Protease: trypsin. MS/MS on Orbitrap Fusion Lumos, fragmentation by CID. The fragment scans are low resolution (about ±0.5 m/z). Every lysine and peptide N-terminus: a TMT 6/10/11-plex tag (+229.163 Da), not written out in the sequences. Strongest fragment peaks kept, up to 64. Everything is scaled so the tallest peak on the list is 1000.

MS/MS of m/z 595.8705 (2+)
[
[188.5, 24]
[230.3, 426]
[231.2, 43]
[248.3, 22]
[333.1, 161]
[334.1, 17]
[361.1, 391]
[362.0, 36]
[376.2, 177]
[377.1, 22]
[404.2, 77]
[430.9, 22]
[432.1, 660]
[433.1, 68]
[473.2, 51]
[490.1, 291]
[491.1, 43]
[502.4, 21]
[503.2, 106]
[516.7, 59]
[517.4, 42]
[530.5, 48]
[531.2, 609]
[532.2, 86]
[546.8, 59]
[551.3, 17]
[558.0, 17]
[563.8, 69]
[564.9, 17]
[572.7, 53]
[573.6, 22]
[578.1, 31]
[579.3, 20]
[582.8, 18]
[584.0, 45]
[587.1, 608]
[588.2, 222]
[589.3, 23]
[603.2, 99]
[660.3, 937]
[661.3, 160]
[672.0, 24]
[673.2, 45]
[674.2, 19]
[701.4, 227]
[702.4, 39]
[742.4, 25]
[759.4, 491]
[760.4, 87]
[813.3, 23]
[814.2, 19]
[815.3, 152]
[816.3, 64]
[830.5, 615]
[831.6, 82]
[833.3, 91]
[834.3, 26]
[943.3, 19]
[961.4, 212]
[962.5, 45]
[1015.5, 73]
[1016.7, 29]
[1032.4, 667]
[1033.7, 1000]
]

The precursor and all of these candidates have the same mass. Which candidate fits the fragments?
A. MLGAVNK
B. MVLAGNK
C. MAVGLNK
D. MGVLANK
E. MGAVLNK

Answer C: MAVGLNK. Match counts for b and y ions: 9 for A, 7 for B, 12 for C, 8 for D and 9 for E.

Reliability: 99%
Ion assignments: 333.1 a1+ | 361.1 b1+ | 362.0 b1+ iso1 | 376.2 y1+ | 377.1 y1+ iso1 | 404.2 a2+ | 432.1 b2+ | 433.1 b2+ iso1 | 473.2 y2-NH3+ | 490.1 y2+ | 491.1 y2+ iso1 | 503.2 a3+ | 531.2 b3+ | 532.2 b3+ iso1 | 587.1 precursor-H2O++ | 588.2 b4+ | 589.3 b4+ iso1 | 603.2 y3+ | 660.3 y4+ | 661.3 y4+ iso1 | 701.4 b5+ | 702.4 b5+ iso1 | 742.4 y5-NH3+ | 759.4 y5+ | 760.4 y5+ iso1 | 815.3 b6+ | 816.3 b6+ iso1 | 830.5 y6+ | 831.6 y6+ iso1